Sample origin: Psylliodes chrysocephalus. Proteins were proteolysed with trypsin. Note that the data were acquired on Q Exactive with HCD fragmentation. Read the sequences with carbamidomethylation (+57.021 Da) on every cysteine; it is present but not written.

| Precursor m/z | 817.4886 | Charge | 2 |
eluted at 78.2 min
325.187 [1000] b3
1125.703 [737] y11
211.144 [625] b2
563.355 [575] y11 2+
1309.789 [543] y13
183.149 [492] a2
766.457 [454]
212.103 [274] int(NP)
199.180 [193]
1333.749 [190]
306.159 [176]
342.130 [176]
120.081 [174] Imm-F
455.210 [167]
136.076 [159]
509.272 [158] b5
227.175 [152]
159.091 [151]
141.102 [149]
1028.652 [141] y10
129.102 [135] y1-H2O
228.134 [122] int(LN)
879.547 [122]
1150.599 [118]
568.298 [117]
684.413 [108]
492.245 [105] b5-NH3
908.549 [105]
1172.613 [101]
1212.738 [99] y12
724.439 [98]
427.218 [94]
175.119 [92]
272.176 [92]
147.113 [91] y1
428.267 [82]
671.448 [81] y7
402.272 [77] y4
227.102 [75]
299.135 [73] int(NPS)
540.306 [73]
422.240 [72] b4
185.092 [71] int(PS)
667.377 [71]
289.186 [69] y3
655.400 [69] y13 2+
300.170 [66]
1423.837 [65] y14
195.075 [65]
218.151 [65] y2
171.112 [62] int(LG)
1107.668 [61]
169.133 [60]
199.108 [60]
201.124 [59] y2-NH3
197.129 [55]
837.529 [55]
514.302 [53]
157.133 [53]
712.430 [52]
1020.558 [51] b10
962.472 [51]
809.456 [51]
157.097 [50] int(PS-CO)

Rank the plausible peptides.
PLNPSPPFLGLVLAAK
Probability: 99%

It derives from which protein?
CTP synthase (PSYICH_LOCUS13932, A0A9P0D6P0), residues 537 to 552.

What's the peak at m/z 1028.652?
The m/z 1028.652 peak is y10, meaning the last 10 residues (PFLGLVLAAK), charge 1+.